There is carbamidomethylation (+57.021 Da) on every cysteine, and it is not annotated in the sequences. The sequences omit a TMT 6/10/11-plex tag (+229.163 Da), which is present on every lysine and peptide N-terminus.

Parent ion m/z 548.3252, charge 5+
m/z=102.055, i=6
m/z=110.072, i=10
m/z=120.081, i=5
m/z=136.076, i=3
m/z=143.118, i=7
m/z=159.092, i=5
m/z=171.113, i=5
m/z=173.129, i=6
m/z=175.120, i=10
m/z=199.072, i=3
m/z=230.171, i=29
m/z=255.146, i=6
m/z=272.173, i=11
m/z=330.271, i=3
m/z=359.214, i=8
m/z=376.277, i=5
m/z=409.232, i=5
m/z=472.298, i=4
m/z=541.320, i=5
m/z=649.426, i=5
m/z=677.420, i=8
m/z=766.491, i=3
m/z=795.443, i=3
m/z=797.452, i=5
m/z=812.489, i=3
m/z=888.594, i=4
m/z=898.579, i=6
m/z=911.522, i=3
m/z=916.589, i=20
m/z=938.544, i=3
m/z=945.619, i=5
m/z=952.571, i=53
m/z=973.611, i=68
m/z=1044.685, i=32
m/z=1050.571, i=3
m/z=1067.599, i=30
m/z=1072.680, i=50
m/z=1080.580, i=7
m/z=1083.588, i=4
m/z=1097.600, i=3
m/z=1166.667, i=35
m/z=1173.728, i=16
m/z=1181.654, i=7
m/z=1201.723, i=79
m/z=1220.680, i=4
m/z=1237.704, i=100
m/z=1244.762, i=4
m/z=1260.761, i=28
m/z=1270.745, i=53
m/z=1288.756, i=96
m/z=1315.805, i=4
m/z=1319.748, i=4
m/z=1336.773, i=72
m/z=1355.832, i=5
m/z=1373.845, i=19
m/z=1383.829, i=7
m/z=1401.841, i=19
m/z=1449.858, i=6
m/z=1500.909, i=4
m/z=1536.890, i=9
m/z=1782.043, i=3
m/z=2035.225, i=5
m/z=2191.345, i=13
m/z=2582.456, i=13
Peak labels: imm. E (102.055) | imm. H (110.072) | int VA-CO (143.118) | imm. W (159.092) | int VA (171.113) | y1+ (175.120) | cleaved tag (230.171) | y2-NH3+ (255.146) | y2+ (272.173) | b1+ (359.214) | y3+ (409.232) | b2+ (472.298) | b3-H2O+ (541.320) | y4+ (766.491) | a4+ (888.594) | b4-H2O+ (898.579) | y14++ (911.522) | b4+ (916.589) | a5+ (945.619) | y5+ (952.571) | b5+ (973.611) | a6+ (1044.685) | y6-NH3+ (1050.571) | y6+ (1067.599) | b6+ (1072.680) | y7+ (1166.667) | a7+ (1173.728) | b7+ (1201.723) | y8-NH3+ (1220.680) | y8+ (1237.704) | a8+ (1260.761) | b8-H2O+ (1270.745) | b8+ (1288.756) | y9-NH3+ (1319.748) | y9+ (1336.773) | a9+ (1373.845) | b9-H2O+ (1383.829) | b9+ (1401.841) | y10+ (1449.858) | b10+ (1500.909) | y11+ (1536.890)
ID: ELSKGVESIVAVDWKHPR
ID confidence: very high, 99%
Calculated monoisotopic mass: 2736.5895 Da
Explained intensity: 89%
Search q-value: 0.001
Protein match: Eukaryotic translation initiation factor 2D (EIF2D, P41214)
Residues: 334-351
Protein's organism: Homo sapiens
Neutral mass: 2736.590 Da

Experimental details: Sample species: Homo sapiens. Conditions of this sample: strain: iPSC line with NKX2-1 GFP and SFTPC tdTomato reporters; material: iPSC-derived alveolar epithelial type 2 cells; genotype: doxycycline-inducible KRAS G12D in AAVS1; extract: whole proteome; tmt mix: doxycycline vs vehicle. Proteins were subjected to digestion with trypsin. The measurements were made on Q Exactive HF-X. The peak lists were processed by MaxQuant, which moves fragments of known charge to their 1+ m/z.